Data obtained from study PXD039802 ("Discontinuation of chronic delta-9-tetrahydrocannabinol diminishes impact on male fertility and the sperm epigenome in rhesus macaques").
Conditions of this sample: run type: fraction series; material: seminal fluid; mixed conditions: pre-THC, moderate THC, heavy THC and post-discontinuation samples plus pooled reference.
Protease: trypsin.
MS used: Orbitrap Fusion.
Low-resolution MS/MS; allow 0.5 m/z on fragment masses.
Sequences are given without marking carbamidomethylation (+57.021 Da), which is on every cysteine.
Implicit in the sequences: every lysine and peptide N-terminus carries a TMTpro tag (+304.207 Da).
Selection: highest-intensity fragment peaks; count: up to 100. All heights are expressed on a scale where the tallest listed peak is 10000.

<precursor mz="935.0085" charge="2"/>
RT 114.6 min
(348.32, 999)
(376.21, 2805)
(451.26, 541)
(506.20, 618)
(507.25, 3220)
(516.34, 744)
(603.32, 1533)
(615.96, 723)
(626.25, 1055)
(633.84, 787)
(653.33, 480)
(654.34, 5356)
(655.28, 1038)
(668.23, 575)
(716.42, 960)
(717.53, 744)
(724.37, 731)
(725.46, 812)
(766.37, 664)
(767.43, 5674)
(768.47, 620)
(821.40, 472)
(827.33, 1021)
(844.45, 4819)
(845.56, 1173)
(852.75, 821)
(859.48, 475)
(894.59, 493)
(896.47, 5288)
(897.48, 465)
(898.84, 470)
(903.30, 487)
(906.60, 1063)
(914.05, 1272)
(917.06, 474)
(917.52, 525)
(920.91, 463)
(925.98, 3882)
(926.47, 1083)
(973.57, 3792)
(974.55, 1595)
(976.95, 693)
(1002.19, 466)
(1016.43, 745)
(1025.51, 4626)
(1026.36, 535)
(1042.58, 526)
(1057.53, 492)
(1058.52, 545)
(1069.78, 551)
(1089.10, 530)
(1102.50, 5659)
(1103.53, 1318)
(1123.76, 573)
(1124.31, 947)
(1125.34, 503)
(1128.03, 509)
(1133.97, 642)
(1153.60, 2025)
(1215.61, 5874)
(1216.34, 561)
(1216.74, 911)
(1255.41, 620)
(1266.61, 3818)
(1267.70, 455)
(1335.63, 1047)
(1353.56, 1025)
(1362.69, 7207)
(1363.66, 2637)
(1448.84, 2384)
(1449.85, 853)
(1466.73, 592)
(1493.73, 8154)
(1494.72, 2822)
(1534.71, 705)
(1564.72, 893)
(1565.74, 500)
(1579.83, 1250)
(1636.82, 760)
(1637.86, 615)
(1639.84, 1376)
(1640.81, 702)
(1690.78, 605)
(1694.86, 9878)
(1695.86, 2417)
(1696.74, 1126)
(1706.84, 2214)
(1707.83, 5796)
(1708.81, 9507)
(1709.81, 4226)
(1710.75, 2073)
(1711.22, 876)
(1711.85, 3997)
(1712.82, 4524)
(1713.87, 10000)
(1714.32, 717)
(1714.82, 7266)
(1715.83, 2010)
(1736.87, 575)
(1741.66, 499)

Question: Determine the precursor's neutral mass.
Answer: From (m/z − 1.00728) × 2 we get 1868.002 Da.

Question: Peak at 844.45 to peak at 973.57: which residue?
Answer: It works out to 129.12, which fits glutamate (E) (residue mass 129.04).

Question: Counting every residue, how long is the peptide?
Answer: 13 residues in total.

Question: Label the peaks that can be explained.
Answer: {"516.34": "y4", "603.32": "y5 +S", "716.42": "y6 +L", "844.45": "y7 +Q", "973.57": "y8 +E", "1102.50": "y9 +E", "1215.61": "y10 +I", "1362.69": "y11 +F", "1493.73": "y12 +M", "376.21": "b1 +A", "507.25": "b2 +M", "654.34": "b3 +F", "767.43": "b4 +I", "896.47": "b5 +E", "1025.51": "b6 +E", "1153.60": "b7 +Q", "1266.61": "b8 +L", "1353.56": "b9 +S", "1466.73": "b10 +L", "1579.83": "b11 +L", "1694.86": "b12 +D", "827.33": "y7-17", "1335.63": "b9-18", "348.32": "a1", "626.25": "a3", "925.98": "parent-18^2+", "655.28": "b3 M+1", "768.47": "b4 M+1", "845.56": "y7 M+1", "897.48": "b5 M+1", "974.55": "y8 M+1", "1026.36": "b6 M+1", "1103.53": "y9 M+1", "1267.70": "b8 M+1", "1363.66": "y11 M+1", "1494.72": "y12 M+1", "1695.86": "b12 M+1"}

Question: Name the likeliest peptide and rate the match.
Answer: AMFIEEQLSLLDR
Conf.: 0.99